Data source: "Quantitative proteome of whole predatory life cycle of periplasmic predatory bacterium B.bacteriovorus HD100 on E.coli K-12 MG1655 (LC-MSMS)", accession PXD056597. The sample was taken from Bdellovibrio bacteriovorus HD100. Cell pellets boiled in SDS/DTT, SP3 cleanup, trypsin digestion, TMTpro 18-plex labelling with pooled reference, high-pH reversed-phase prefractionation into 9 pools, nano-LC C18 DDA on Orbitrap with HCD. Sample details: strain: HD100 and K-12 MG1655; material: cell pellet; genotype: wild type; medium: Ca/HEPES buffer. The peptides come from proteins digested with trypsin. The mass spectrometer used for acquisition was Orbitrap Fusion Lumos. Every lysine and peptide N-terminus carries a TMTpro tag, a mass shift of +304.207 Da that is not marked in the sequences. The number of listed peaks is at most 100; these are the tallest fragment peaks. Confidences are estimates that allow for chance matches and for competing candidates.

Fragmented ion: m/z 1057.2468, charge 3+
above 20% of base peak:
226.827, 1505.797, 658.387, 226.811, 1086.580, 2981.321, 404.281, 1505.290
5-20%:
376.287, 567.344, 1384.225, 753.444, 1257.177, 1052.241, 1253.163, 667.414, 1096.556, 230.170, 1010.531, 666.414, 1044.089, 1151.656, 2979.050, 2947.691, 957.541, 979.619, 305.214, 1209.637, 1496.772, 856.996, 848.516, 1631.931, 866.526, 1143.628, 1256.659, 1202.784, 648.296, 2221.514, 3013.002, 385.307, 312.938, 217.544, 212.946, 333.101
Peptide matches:
- VYVSILGDEKQQDEALDLLQER - 0.99
Mods: only the fixed ones; Theoretical neutral mass: 3168.7164 Da; Precursor error: +0.7 ppm; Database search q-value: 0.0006; Source protein: Ribosome-binding factor A (rbfA, Q6MMS5); Residues: 53-74; Taxon: Bdellovibrio bacteriovorus
Peak assignments:
| m/z | ion |
|---|---|
| 658.387 | y5 |
| 957.541 | y8 |
| 1086.580 | y9 |
| 404.281 | b1 |
| 567.344 | b2 |
| 666.414 | b3 |
| 753.444 | b4 |
| 866.526 | b5 |
| 979.619 | b6 |
| 1151.656 | b8 |
| 856.996 | b10²⁺ |
| 1256.659 | b17²⁺ |
| 848.516 | b5-H2O |
| 376.287 | a1 |
| 305.214 | cleaved tag |